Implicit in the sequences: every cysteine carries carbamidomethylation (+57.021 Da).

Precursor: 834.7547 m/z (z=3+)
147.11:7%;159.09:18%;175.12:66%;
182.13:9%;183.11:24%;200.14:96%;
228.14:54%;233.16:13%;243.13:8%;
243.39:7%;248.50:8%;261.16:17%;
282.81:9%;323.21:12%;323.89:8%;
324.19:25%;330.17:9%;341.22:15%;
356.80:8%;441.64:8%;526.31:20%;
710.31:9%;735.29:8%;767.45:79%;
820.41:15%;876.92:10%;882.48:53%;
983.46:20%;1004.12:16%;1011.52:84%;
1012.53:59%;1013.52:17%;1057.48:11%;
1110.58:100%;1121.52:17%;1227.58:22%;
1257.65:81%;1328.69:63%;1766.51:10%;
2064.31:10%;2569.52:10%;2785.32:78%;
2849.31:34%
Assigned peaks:
175.12	y1
200.14	a2
228.14	b2
233.16	internal LF-CO
243.13	internal LE
261.16	internal LF
323.21	b3-H2O
324.19	b3-NH3
341.22	b3
526.31	y4
767.45	y7
820.41	y15-H2O^2+
882.48	y8
1011.52	y9
1057.48	b9-H2O
1110.58	y10
1227.58	b11-H2O
1257.65	y11
1328.69	y12
Peptide call: QVLFLEDDDVAFVEDGALTIHR
ID confidence: 90%
Modified residues: none
Molecular formula: C112H172N28O37
Precursor error: -0.6 ppm
Matched intensity: 67%
Backbone bonds with an ion: 10 of 21
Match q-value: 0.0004
Protein: glutamine--fructose-6-phosphate transaminase (isomerizing) (gfat-1, Q19130)
Precursor neutral mass: 2501.242 Da

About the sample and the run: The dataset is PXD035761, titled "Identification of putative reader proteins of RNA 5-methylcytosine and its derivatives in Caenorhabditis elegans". The sample originates from Caenorhabditis elegans. For digestion, trypsin was used. Spectra were acquired on Q Exactive. Multiply charged fragments may be listed at their singly charged m/z, since the data were charge-deconvoluted.